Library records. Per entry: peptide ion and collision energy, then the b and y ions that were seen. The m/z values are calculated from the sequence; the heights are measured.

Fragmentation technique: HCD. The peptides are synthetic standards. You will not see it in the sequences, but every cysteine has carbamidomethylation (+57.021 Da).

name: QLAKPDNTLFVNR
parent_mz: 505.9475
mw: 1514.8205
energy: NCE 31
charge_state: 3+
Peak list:
145.085 ... 12 y2^2+
175.119 ... 341 y1
242.150 ... 88 b2
268.153 ... 55 y4^2+
289.162 ... 104 y2
313.187 ... 22 b3
388.230 ... 400 y3
432.240 ... 16 y7^2+
441.282 ... 22 b4
535.299 ... 999 y4
538.280 ... 139 y9^2+
538.335 ... 4 b5
602.328 ... 150 y10^2+
637.846 ... 23 y11^2+
648.383 ... 232 y5
653.362 ... 25 b6
749.430 ... 110 y6
767.405 ... 27 b7
863.473 ... 19 y7
868.452 ... 17 b8
978.500 ... 3 y8
1075.553 ... 117 y9
END

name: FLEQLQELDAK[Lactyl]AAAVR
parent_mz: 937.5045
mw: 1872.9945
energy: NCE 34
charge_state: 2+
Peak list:
175.119 ... 726 y1
261.160 ... 537 b2
274.187 ... 108 y2
345.224 ... 184 y3
390.202 ... 248 b3
416.262 ... 153 y4
487.299 ... 270 y5
518.261 ... 205 b4
631.345 ... 78 b5
687.415 ... 193 y6
758.452 ... 628 y7
873.479 ... 720 y8
986.563 ... 787 y9
1115.605 ... 999 y10
1243.664 ... 961 y11
1356.748 ... 624 y12
1484.807 ... 105 y13
1613.849 ... 99 y14
END

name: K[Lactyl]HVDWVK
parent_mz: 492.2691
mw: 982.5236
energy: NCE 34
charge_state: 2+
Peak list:
147.113 ... 685 y1
246.181 ... 203 y2
338.182 ... 999 b2
369.682 ... 30 b5^2+
392.211 ... 334 y6^2+
432.261 ... 242 y3
437.251 ... 292 b3
547.287 ... 211 y4
552.278 ... 515 b4
646.356 ... 419 y5
738.357 ... 528 b5
783.415 ... 280 y6
837.425 ... 179 b6
END

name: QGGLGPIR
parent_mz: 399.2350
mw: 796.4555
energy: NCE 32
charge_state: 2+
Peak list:
175.119 ... 297 y1
186.087 ... 60 b2
221.642 ... 23 y4^2+
243.109 ... 62 b3
278.184 ... 39 y5^2+
288.203 ... 54 y2
306.695 ... 6 y6^2+
356.193 ... 10 b4
385.256 ... 353 y3
442.277 ... 999 y4
555.361 ... 63 y5
612.383 ... 212 y6
669.404 ... 222 y7
END

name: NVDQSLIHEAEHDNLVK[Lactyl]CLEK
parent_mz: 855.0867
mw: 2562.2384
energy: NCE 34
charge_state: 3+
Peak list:
147.113 ... 999 y1
214.119 ... 727 b2
329.146 ... 249 b3
801.861 ... 391 b14^2+
1225.105 ... 284 y20^2+
END

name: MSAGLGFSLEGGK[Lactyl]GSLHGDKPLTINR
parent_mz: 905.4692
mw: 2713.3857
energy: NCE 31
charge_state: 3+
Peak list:
175.119 ... 271 y1
219.080 ... 166 b2
289.162 ... 150 y2
290.117 ... 70 b3
347.138 ... 318 b4
402.246 ... 39 y3
421.266 ... 5 y7^2+
460.222 ... 95 b5
503.294 ... 50 y4
507.291 ... 10 y9^2+
517.244 ... 73 b6
575.820 ... 99 y10^2+
616.378 ... 4 y5
632.362 ... 17 y11^2+
654.319 ... 25 b13^2+
664.312 ... 107 b7
675.878 ... 41 y12^2+
682.829 ... 31 b14^2+
704.389 ... 76 y13^2+
713.430 ... 310 y6
726.345 ... 2 b15^2+
751.344 ... 13 b8
782.887 ... 7 b16^2+
832.958 ... 187 y15^2+
841.525 ... 308 y7
861.468 ... 528 y16^2+
925.990 ... 480 y17^2+
937.441 ... 40 b19^2+
956.552 ... 46 y8
982.532 ... 202 y18^2+
1013.574 ... 220 y9
1026.048 ... 632 y19^2+
1099.582 ... 355 y20^2+
1128.093 ... 999 y21^2+
1150.633 ... 135 y10
1184.635 ... 120 y22^2+
1213.145 ... 142 y23^2+
1213.623 ... 172 b24^2+
1248.664 ... 38 y24^2+
1263.717 ... 8 y11
1292.180 ... 86 y25^2+
1350.749 ... 4 y12
1407.770 ... 132 y13
1721.929 ... 17 y16
1850.972 ... 9 y17
1964.056 ... 3 y18
END

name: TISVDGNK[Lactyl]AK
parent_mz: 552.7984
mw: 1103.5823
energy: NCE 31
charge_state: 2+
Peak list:
147.113 ... 132 y1
215.139 ... 382 b2
218.150 ... 62 y2
302.171 ... 153 b3
402.217 ... 2 y7^2+
418.266 ... 13 y3
444.227 ... 4 b8^2+
479.746 ... 2 b9^2+
502.275 ... 5 y9^2+
532.309 ... 16 y4
589.330 ... 205 y5
687.331 ... 23 b7
704.357 ... 372 y6
803.426 ... 166 y7
887.447 ... 3 b8
890.458 ... 999 y8
1003.542 ... 9 y9
END

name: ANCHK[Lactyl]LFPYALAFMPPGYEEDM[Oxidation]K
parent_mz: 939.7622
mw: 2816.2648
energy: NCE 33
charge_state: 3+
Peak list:
147.113 ... 341 y1
294.148 ... 92 y2
541.229 ... 132 y9^2+
667.260 ... 82 y5
887.345 ... 105 y7
984.398 ... 179 y8
1081.451 ... 999 y9
1236.584 ... 246 y20^2+
1336.087 ... 222 b22^2+
END

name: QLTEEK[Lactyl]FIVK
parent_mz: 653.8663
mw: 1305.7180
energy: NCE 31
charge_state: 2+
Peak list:
147.113 ... 828 y1
242.150 ... 232 b2
246.181 ... 564 y2
343.198 ... 70 b3
359.265 ... 215 y3
401.203 ... 9 b6^2+
482.771 ... 85 y7^2+
506.334 ... 452 y4
531.279 ... 62 b8^2+
601.283 ... 58 b5
706.450 ... 208 y5
801.399 ... 37 b6
835.492 ... 524 y6
948.467 ... 87 b7
964.535 ... 313 y7
1065.583 ... 999 y8
1178.667 ... 13 y9
END